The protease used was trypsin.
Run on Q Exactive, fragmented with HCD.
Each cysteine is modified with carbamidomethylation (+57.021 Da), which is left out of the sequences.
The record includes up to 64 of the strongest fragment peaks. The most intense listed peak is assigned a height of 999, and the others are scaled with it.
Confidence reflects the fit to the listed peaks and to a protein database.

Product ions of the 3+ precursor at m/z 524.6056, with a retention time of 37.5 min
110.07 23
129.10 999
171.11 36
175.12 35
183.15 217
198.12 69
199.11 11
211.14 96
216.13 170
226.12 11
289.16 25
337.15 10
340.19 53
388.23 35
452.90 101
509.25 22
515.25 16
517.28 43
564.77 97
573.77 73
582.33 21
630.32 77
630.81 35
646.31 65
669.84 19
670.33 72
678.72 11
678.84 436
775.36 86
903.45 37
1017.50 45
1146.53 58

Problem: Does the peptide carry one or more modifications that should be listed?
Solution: No modification to report.

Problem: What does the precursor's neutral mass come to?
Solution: M = (m/z − 1.00728) × 3 = 1570.795 Da.

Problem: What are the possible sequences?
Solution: SKPIENKEEEVNR (very strong)

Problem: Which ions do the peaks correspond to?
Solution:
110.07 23 none
129.10 999 none
171.11 36 none
175.12 35 y1
183.15 217 int. PI-CO
198.12 69 b2-H2O
199.11 11 b2-NH3
211.14 96 int. PI
216.13 170 b2
226.12 11 none
289.16 25 y2
337.15 10 none
340.19 53 int. PIE
388.23 35 y3
452.90 101 y11³⁺
509.25 22 y8²⁺
515.25 16 none
517.28 43 y4
564.77 97 y9-H2O²⁺
573.77 73 y9²⁺
582.33 21 int. PIENK
630.32 77 y10²⁺
630.81 35 none
646.31 65 y5
669.84 19 y11-H2O²⁺
670.33 72 y11-NH3²⁺
678.72 11 none
678.84 436 y11²⁺
775.36 86 y6
903.45 37 y7
1017.50 45 y8
1146.53 58 y9